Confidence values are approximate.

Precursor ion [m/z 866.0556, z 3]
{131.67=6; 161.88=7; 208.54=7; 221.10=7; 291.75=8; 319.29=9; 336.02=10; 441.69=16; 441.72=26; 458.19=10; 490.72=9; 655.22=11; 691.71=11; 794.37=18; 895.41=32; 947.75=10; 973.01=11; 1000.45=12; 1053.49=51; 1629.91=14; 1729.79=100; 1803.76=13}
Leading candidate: VDGIQTEQEVEEGEGTTENQFEK - 60%
What each peak is:
* 1053.49 = y9
* 895.41 = y7
* 794.37 = y6
* 1000.45 = b9

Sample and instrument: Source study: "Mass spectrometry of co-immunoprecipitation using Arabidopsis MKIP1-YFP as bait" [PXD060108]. The origin of the sample is Arabidopsis thaliana. Soluble leaf proteins immunoprecipitated with anti-YFP µMACS beads; TCA precipitation, microwave trypsin digestion, optional Phoenix cleanup; nanoAcquity C18 90-min gradient, Q Exactive DDA top12 HCD; MaxQuant. Experimental condition: strain: Col-0; extract: anti-YFP co-immunoprecipitate. Enzyme used for proteolysis: trypsin. The instrument in this experiment was Q Exactive. Multiply charged fragments may be listed at their singly charged m/z, since the data were charge-deconvoluted.